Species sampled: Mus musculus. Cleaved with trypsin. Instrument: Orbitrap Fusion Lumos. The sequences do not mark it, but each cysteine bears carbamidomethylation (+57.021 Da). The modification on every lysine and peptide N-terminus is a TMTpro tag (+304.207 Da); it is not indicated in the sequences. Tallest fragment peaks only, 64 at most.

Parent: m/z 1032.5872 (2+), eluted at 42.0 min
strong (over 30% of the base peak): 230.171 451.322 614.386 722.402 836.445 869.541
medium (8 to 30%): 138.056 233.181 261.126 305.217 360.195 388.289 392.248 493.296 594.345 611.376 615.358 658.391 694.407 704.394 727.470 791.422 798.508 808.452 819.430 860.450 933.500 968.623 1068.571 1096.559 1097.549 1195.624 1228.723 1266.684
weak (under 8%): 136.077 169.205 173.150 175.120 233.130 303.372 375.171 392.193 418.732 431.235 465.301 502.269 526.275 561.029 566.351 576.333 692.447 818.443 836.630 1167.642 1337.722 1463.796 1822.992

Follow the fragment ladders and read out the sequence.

Precursor m/z 1032.5872 at 2+ works out to 2063.160 Da neutral mass.

y series from the C-terminal end, starting value H2O + H+ (19.018):
y1 451.322: +432.304 = K(+304.21)
y2 614.386: +163.064 = Y
y3 727.470: +113.084 = L/I
y4 798.508: +71.038 = A
y5 869.541: +71.033 = A
y6 968.623: +99.082 = V
y8 1228.723: +260.100 = a mass that would fit E + M, or L/I + M(+15.99), or P + Y
Last y ion to whole peptide (MH+): 835.44 = residues not identified by this step

b ladder (N-terminus first), start = proton (1.007):
b1 392.248: +391.241 = S with the terminal +304.21
b2 493.296: +101.048 = T
b3 594.345: +101.049 = T
b4 722.402: +128.057 = Q
b5 836.445: +114.043 = N
b6 933.500: +97.055 = P
b7 1096.559: +163.059 = Y
b8 1195.624: +99.065 = V

The matched peptide reads STTQNPYVAALYK and has a calculated mass of 2063.155 Da. Telling L from I takes more than these masses.

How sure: 0.99
Matched peaks:
  136.077 imm Y
  233.130 internal PY-CO
  261.126 internal PY
  305.217 cleaved tag
  360.195 internal PYV
  375.171 internal NPY
  392.248 b1
  451.322 y1
  465.301 a2
  493.296 b2
  502.269 internal PYVAA
  576.333 b3-H2O
  594.345 b3
  614.386 y2
  694.407 a4
  704.394 b4-H2O
  722.402 b4
  727.470 y3
  798.508 y4
  808.452 a5
  818.443 b5-H2O
  836.445 b5
  869.541 y5
  933.500 b6
  968.623 y6
  1068.571 a7
  1096.559 b7
  1167.642 a8
  1195.624 b8
  1228.723 y8
  1266.684 b9
  1337.722 b10